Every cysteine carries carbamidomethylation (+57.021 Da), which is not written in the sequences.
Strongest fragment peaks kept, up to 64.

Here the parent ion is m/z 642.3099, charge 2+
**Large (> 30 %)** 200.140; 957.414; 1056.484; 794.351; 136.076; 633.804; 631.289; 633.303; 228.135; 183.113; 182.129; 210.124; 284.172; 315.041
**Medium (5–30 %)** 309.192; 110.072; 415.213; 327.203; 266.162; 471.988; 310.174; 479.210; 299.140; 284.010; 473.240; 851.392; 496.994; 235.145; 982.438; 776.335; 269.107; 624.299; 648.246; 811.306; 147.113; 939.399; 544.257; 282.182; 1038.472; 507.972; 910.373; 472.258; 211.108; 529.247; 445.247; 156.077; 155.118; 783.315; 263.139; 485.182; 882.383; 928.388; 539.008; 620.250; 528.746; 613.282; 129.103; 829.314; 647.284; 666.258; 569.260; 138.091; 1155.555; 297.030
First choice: QVVYYSEMHK [99%]
Chemical formula: C58H86N14O17S; Mass error: +2.8 ppm; Share of listed intensity explained: 76%; Protein: Bridging integrator 3 (BIN3, Q9NQY0); Residues: 205-214; Organism: Homo sapiens; Residues the ladder does not order: none
What each peak is: 110.072 is imm H; 129.103 is y1-H2O; 136.076 is imm Y; 147.113 is y1; 200.140 is a2; 210.124 is b2-H2O; 211.108 is b2-NH3; 228.135 is b2; 235.145 is internal-VY-CO; 263.139 is internal-VY; 266.162 is y2-H2O; 269.107 is internal-MH; 284.172 is y2; 309.192 is b3-H2O; 310.174 is b3-NH3; 327.203 is b3; 415.213 is y3; 472.258 is b4-H2O; 473.240 is b4-NH3; 479.210 is y7^2; 485.182 is internal-SEMH; 528.746 is y8^2; 529.247 is y8^2 iso1; 544.257 is y4; 569.260 is b9^2; 613.282 is y5-H2O; 631.289 is y5; 633.303 is p-H2O^2; 633.804 is p-H2O^2 iso1; 776.335 is y6-H2O; 794.351 is y6; 851.392 is b7-H2O; 939.399 is y7-H2O; 957.414 is y7; 982.438 is b8-H2O; 1038.472 is y8-H2O; 1056.484 is y8; 1155.555 is y9

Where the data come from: Sample: Homo sapiens. Method used for fragmentation: HCD.